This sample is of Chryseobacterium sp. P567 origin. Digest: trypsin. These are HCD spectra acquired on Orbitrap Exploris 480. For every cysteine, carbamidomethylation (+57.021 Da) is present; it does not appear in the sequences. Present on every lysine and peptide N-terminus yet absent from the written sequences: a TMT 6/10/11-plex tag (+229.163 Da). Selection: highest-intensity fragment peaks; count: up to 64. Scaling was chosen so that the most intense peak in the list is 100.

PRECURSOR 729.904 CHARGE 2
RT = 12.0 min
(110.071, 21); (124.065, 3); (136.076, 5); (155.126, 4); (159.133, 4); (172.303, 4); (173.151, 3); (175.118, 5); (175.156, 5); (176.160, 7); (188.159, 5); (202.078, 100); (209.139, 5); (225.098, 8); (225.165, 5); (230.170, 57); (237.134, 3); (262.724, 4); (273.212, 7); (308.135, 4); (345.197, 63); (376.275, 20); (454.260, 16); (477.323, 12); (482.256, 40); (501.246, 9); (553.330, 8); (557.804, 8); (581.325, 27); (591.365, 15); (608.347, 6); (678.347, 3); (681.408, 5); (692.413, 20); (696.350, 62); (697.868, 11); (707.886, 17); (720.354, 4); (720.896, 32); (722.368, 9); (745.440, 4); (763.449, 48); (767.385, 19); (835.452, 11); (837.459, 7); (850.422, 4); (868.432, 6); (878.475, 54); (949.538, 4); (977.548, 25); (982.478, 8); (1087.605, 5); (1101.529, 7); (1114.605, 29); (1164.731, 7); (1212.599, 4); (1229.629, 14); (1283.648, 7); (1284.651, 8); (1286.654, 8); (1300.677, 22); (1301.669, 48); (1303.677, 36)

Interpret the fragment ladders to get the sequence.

A precursor at m/z 729.904 with charge 2+ means a neutral mass of 1457.793 Da.

We read the y series from the C-terminus, starting from water plus a proton (19.018):
y1 376.275: +357.257 = K(+229.16)
y2 477.323: +101.048 = T
y3 591.365: +114.042 = N
y4 692.413: +101.048 = T
y5 763.449: +71.036 = A
y6 878.475: +115.026 = D
y7 977.548: +99.073 = V
y8 1114.605: +137.057 = H
The last y ion falls 344.20 short of MH+, which corresponds to D with the terminal +229.16

b ladder from the N-terminus, baseline proton = 1.007:
b1 345.197: +344.190 = D with the terminal +229.16
b2 482.256: +137.059 = H
b3 581.325: +99.069 = V
b4 696.350: +115.025 = D
b5 767.385: +71.035 = A
b6 868.432: +101.047 = T
b7 982.478: +114.046 = N
From: last b ion; to: whole peptide (MH+ - H2O); difference: 458.31 = a gap (could be K(+229.16) + T, in either order)

The peptide DHVDATNTK is the match, with a theoretical mass of 1457.788 Da.

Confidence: 99%
Assigned peaks: 376.275 -> y1, 477.323 -> y2, 591.365 -> y3, 692.413 -> y4, 763.449 -> y5, 878.475 -> y6, 977.548 -> y7, 1114.605 -> y8, 557.804 -> y8++, 345.197 -> b1, 482.256 -> b2, 581.325 -> b3, 696.350 -> b4, 767.385 -> b5, 868.432 -> b6, 982.478 -> b7, 745.440 -> y5-H2O, 850.422 -> b6-H2O, 454.260 -> a2, 553.330 -> a3, 720.896 -> precursor-H2O++, 209.139 -> internal-HV-CO, 237.134 -> internal-HV, 110.071 -> imm. H, 230.170 -> whole tag